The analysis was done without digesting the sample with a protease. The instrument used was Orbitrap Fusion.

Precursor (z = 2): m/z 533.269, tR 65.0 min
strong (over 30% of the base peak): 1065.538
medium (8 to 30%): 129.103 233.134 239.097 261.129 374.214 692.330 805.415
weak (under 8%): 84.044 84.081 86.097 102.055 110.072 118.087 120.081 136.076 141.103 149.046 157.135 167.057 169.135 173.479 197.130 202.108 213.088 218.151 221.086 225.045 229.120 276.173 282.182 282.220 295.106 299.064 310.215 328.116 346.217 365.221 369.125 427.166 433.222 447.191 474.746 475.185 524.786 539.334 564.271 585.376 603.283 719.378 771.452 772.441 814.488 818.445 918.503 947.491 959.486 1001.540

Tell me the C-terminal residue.
Alanine (A)

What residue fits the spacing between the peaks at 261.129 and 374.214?
Observed 113.085, residue mass 113.084, matched to leucine or isoleucine (L/I).

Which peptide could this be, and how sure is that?
M[+15.9949]LLPDDFKA (prob. 0.99)

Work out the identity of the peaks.
y2 218.151 | y3 365.221 | y6 692.330 | y7 805.415 | y8 918.503 | b2 261.129 | b3 374.214 | b2-64 197.130 | b3-64 310.215 | a2 233.134 | a3 346.217 | precursor 1065.538 | int. PDD 328.116 | int. PDDF 475.185 | int. PDDFK 603.283 | Imm-K-17 84.081 | Imm-L/I 86.097 | Imm-F 120.081

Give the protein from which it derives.
Phosphatidylinositol 5-phosphate 4-kinase type-2 gamma (PIP4K2C, Q8TBX8), residues 70 to 78.

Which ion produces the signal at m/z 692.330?
At m/z 692.330 the ion is y6, which denotes the last 6 residues (PDDFKA), charge 1+.